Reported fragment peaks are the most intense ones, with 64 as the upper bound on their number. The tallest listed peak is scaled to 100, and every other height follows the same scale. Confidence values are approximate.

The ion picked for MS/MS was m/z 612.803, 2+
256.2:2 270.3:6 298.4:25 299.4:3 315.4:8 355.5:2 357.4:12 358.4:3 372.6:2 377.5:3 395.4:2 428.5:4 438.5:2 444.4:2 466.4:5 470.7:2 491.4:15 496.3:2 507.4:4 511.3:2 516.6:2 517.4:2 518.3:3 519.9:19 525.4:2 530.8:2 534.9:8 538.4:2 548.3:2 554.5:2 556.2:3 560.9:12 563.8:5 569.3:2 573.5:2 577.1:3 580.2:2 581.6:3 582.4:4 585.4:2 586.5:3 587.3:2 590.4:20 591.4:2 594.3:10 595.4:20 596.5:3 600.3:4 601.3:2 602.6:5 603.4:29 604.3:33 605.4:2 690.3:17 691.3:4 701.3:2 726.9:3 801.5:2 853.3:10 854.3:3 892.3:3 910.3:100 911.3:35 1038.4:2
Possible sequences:
1. WKGYSPTGGSGK | 99%
Mods: none
Monoisotopic mass: 1223.5935 Da
Share of listed intensity explained: 47%
Bond coverage: 5 of 11
Protein: K Homology domain-containing protein (BEMITA_LOCUS4424, A0A9P0CEC2)
Neutral mass: 1223.591 Da
Fragment matches:
- 603.4: y7
- 690.3: y8
- 853.3: y9
- 910.3: y10
- 519.9: y11++
- 892.3: y10-H2O
- 518.3: b4-NH3
- 701.3: b6-H2O
- 507.4: a4
- 594.3: a5
- 854.3: y9 13C
- 911.3: y10 13C

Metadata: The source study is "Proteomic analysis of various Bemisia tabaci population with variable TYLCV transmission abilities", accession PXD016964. Sample origin: Bemisia tabaci. Sample conditions: material: whole adult insects; medium: cotton seedlings. Cleaved with trypsin. Mass spectrometer: LTQ Orbitrap Velos. MS2 resolution: low (0.5 m/z tolerance).